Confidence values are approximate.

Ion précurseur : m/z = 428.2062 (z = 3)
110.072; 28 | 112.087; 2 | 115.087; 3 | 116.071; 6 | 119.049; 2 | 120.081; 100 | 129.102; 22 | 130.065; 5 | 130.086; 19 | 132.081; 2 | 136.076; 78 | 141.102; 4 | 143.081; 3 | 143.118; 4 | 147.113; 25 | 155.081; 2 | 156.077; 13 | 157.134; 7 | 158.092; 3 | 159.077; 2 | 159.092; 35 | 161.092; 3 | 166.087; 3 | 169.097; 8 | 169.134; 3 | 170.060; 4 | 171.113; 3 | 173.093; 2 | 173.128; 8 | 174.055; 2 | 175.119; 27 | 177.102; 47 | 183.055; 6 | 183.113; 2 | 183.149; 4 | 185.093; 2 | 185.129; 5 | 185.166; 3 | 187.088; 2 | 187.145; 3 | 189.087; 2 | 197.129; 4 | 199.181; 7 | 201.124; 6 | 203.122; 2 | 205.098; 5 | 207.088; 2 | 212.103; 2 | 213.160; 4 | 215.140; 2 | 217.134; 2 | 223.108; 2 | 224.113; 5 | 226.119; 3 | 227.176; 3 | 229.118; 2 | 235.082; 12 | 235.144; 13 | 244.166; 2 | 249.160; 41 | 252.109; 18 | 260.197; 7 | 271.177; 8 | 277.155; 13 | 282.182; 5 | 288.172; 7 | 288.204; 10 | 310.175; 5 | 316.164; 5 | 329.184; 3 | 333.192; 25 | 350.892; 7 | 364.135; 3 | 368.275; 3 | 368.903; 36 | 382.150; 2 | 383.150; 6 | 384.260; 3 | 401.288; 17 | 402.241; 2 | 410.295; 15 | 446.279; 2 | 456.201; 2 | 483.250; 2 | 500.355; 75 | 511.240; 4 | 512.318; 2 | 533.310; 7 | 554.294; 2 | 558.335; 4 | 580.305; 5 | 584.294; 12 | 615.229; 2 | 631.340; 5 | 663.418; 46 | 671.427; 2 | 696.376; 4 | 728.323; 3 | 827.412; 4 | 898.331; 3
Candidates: {"GFNHMYSIWK": "high"}
Molecular formula: C61H83N15O14S
Calculated monoisotopic mass: 1281.5965 Da
Error: +0.2 ppm
Precursor neutral mass: 1281.597 Da
Order not fixed by the main ion series: G1-F2, N3-H4
Fragment ions: [(110.07, "immonium H"), (120.08, "immonium F"), (129.10, "y1-H2O+"), (130.09, "y1-NH3+"), (136.08, "immonium Y"), (147.11, "y1+"), (159.09, "immonium W"), (177.10, "a2+"), (187.09, "b2-H2O+"), (205.10, "b2+"), (316.16, "y2-NH3+"), (333.19, "y2+"), (383.15, "int. NHM"), (446.28, "y3+"), (456.20, "b4+"), (533.31, "y4+"), (696.38, "y5+"), (827.41, "y6+")]

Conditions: The study covers Spodoptera frugiperda and Trichoplusia ni. Experimental condition: strain: Sf21; material: cells; extract: tryptic peptides, high pH reversed-phase prefractionated; method: MaxQuant Andromeda peak list, HCD FTMS. Protease: trypsin. Fragments with a clear isotope pattern were recalculated as singly charged ions.